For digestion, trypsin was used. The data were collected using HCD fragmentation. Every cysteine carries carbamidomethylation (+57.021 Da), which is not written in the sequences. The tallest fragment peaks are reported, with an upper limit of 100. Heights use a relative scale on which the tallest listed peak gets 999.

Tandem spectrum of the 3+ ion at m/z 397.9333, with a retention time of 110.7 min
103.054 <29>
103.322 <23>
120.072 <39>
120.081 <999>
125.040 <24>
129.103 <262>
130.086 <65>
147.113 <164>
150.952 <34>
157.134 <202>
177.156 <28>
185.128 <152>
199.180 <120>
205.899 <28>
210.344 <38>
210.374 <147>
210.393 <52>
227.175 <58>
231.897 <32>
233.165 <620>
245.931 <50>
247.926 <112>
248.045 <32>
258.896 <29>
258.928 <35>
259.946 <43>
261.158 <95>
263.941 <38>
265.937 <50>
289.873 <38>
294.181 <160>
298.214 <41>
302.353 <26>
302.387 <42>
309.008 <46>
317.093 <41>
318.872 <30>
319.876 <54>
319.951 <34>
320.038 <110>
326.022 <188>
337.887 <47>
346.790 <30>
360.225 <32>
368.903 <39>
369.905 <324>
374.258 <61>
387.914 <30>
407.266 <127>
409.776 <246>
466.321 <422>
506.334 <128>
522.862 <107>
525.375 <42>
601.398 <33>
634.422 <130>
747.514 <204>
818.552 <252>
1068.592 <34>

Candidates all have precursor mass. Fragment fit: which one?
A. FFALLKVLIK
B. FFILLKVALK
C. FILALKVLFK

Chosen: C (FILALKVLFK). Number of matched b and y ions: 2 for A, 2 for B and 12 for C.

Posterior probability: 0.99
Peak assignments:
120.081 → imm. F
129.103 → y1-H2O
130.086 → y1-NH3
147.113 → y1
157.134 → internal LA-CO
185.128 → internal LA
199.180 → internal IL-CO
227.175 → internal IL
233.165 → a2
261.158 → b2
294.181 → y2
298.214 → internal ILA
360.225 → internal VLF
374.258 → y6 2+
407.266 → y3
409.776 → y7 2+
466.321 → y8 2+
506.334 → y4
522.862 → y9 2+
634.422 → y5
747.514 → y6
818.552 → y7